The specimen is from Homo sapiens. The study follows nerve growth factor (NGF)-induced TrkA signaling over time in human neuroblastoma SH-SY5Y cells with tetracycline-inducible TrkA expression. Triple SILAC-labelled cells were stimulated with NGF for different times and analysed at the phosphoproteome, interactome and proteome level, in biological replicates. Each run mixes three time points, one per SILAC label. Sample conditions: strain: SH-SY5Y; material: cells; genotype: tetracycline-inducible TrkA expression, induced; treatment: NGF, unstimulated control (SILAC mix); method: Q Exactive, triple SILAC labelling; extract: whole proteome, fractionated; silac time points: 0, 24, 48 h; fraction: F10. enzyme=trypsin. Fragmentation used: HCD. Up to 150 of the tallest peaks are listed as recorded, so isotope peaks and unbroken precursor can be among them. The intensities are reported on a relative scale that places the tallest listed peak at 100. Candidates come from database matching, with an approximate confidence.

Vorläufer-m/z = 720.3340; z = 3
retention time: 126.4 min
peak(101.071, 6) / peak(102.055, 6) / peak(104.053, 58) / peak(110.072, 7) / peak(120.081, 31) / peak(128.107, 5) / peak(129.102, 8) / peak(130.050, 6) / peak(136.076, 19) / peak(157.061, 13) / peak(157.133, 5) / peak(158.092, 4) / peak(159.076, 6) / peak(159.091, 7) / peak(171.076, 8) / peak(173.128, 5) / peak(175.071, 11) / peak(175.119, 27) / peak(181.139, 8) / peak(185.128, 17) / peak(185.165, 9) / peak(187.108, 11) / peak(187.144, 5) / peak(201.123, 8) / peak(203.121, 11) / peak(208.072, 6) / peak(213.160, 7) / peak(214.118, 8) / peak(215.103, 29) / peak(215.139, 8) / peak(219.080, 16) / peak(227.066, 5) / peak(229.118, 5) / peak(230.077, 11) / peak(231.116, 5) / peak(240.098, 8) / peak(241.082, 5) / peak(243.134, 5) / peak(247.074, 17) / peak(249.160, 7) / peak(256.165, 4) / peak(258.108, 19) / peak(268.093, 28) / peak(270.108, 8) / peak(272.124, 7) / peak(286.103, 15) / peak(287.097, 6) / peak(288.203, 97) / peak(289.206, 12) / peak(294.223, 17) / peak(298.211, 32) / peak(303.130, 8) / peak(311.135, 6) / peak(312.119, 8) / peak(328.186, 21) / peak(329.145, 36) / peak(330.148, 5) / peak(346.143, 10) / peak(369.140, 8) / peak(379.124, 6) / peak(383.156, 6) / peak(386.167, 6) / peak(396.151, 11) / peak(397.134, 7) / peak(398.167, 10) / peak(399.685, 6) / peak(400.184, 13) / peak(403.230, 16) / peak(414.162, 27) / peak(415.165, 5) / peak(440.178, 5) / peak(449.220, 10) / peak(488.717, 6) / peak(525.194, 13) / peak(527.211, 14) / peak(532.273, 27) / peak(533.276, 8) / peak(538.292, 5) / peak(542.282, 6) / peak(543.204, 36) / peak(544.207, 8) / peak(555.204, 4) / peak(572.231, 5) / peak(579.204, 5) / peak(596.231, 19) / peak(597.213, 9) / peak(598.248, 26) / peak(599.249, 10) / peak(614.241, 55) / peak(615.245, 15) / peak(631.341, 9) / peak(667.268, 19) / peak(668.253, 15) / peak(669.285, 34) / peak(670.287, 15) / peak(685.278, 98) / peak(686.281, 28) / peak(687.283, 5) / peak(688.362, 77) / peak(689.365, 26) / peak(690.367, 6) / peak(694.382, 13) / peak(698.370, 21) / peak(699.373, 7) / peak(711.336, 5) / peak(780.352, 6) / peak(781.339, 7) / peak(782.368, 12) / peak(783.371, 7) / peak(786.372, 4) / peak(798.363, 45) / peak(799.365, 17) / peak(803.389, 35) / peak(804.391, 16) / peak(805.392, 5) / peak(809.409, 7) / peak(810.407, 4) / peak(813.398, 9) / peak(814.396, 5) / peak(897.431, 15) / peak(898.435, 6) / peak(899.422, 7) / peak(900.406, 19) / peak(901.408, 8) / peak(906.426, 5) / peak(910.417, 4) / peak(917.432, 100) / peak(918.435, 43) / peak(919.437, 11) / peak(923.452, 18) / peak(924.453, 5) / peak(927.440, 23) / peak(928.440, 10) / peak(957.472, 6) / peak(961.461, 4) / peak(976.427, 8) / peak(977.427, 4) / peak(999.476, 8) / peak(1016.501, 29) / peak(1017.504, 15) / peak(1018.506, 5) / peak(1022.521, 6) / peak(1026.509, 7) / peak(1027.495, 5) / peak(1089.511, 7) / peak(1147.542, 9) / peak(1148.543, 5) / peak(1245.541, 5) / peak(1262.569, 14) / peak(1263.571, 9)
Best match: (ac)-DQQEAALVDMVNDGVEDLR
Conf.: 99%
Chemical formula: C88H143N25O36S; Precursor error: -2.2 ppm; Matched intensity: 71%; Bond coverage: 17 of 18; Precursor neutral mass: 2157.980 Da; Residues whose order the peaks leave open: D1-Q2
Ions assigned: y1 at 175.119 | y2 at 288.203 | y3 at 403.230 | y4 at 532.273 | y5 at 631.341 | y6 at 688.362 | y7 at 803.389 | y8 at 917.432 | y9 at 1016.501 | y10 at 1147.542 | y11 at 1262.569 | b2 at 286.103 | b3 at 414.162 | b4 at 543.204 | b5 at 614.241 | b6 at 685.278 | b7 at 798.363 | b8 at 897.431 | y1-NH3 at 158.092 | y8-H2O at 899.422 | y8-NH3 at 900.406 | y9-NH3 at 999.476 | y11-NH3 at 1245.541 | b2-H2O at 268.093 | b3-H2O at 396.151 | b3-NH3 at 397.134 | b4-H2O at 525.194 | b5-H2O at 596.231 | b5-NH3 at 597.213 | b6-H2O at 667.268 | b6-NH3 at 668.253 | b7-H2O at 780.352 | b7-NH3 at 781.339 | a1 at 130.050 | a2 at 258.108 | a3 at 386.167 | int. AL-CO at 157.133 | int. AL at 185.128 | int. LV-CO at 185.165 | int. VD-CO at 187.108 | int. VE-CO at 201.123 | int. MV-CO at 203.121 | int. LV at 213.160 | int. VN at 214.118 | int. VD at 215.103 | int. DM-CO at 219.080 | int. VE at 229.118 | int. ND at 230.077 | int. MV at 231.116 | int. DM at 247.074 | int. AAL at 256.165 | int. EAA at 272.124 | int. NDG at 287.097 | int. QEA-H2O at 311.135 | int. LVD at 328.186 | int. QEA at 329.145 | int. VDM at 346.143 | int. QEAA at 400.184 | immonium Q at 101.071 | immonium E at 102.055 | immonium M at 104.053 | y2 iso1 at 289.206 | int. QEA iso1 at 330.148 | b3 iso1 at 415.165 | y4 iso1 at 533.276 | b4 iso1 at 544.207 | b5 iso1 at 615.245 | b6 iso1 at 686.281 | b6 iso2 at 687.283 | y6 iso1 at 689.365 | y6 iso2 at 690.367 | b7 iso1 at 799.365 | y7 iso1 at 804.391 | y7 iso2 at 805.392 | b8 iso1 at 898.435 | y8-NH3 iso1 at 901.408 | y8 iso1 at 918.435 | y8 iso2 at 919.437 | y9 iso1 at 1017.504 | y9 iso2 at 1018.506 | y10 iso1 at 1148.543 | y11 iso1 at 1263.571